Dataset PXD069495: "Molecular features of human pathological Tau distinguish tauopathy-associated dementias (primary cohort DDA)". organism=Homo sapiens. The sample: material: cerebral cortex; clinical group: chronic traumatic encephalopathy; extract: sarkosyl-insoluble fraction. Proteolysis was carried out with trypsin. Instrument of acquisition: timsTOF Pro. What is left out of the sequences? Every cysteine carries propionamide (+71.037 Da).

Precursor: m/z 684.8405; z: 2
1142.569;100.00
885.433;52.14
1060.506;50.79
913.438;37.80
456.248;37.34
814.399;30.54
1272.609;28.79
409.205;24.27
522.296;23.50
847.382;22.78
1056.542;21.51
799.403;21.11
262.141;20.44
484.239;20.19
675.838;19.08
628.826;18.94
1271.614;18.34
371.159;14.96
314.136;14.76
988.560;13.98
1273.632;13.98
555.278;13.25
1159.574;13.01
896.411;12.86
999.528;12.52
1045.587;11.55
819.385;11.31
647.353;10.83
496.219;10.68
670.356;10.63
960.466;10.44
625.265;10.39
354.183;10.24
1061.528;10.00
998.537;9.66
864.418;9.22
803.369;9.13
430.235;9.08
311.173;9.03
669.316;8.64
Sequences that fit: {"PESGLAEYLFDK": "99%"}
Elemental formula: C63H93N13O21; Monoisotopic mass: 1367.6609 Da; Error: +4.1 ppm; Source protein: Ferritin heavy chain (FTH1, P02794); Precursor neutral mass: 1367.666 Da; Cleavage: one end was not made by the enzyme; Order not shown by the fragments: E7-Y8, D11-K12
Peak annotations:
1142.569;100.00 <y(10)+>
885.433;52.14 <y(7)+>
1060.506;50.79 <?>
913.438;37.80 <?>
456.248;37.34 <a(5)+>
814.399;30.54 <y(6)+>
1272.609;28.79 <?>
409.205;24.27 <y(3)+>
522.296;23.50 <y(4)+>
847.382;22.78 <b(8)+>
1056.542;21.51 <?>
799.403;21.11 <?>
262.141;20.44 <y(2)+>
484.239;20.19 <b(5)+>
675.838;19.08 <prec-H2O++>
628.826;18.94 <?>
1271.614;18.34 <y(11)+>
371.159;14.96 <b(4)+>
314.136;14.76 <b(3)+>
988.560;13.98 <?>
1273.632;13.98 <?>
555.278;13.25 <b(6)+>
1159.574;13.01 <?>
896.411;12.86 <?>
999.528;12.52 <?>
1045.587;11.55 <?>
819.385;11.31 <a(8)+>
647.353;10.83 <?>
496.219;10.68 <?>
670.356;10.63 <?>
960.466;10.44 <b(9)+>
625.265;10.39 <?>
354.183;10.24 <?>
1061.528;10.00 <?>
998.537;9.66 <?>
864.418;9.22 <?>
803.369;9.13 <?>
430.235;9.08 <?>
311.173;9.03 <?>
669.316;8.64 <?>